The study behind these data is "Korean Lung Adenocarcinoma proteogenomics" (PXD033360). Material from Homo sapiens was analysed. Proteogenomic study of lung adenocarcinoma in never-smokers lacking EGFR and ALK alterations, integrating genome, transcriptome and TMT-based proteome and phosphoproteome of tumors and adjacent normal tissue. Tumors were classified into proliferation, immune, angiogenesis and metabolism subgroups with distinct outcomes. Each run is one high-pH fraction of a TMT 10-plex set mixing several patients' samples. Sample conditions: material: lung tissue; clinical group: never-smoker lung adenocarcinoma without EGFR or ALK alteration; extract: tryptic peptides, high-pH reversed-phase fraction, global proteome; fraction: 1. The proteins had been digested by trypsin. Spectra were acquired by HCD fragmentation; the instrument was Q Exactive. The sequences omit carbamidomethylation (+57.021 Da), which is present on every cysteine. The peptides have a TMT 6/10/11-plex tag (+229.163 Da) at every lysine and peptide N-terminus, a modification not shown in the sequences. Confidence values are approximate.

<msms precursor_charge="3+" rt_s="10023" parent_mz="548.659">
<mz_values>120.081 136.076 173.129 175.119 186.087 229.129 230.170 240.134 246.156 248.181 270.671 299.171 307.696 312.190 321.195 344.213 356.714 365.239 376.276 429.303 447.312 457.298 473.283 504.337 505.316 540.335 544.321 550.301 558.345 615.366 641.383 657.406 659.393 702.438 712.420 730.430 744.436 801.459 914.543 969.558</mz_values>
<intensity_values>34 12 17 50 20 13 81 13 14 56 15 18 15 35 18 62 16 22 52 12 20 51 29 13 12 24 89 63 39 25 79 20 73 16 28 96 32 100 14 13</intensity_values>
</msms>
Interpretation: NLTTALGSLANIAR (99%)
Modified residues: only the fixed ones
Theoretical neutral mass: 1642.9569 Da
Backbone bonds with an ion: 12 of 13
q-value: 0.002
Organism: Homo sapiens
Cleavage: one end was not made by the enzyme
Annotated peaks:
175.119: y1
186.087: int(AN)
229.129: y2-NH3
230.170: tag ion
246.156: y2
299.171: int(LAN)
344.213: b1
429.303: a2
457.298: b2
473.283: y4
540.335: b3-H2O
544.321: y5
558.345: b3
641.383: b4-H2O
657.406: y6
659.393: b4
702.438: a5
712.420: b5-H2O
730.430: b5
744.436: y7
801.459: y8
914.543: y9
969.558: b8-H2O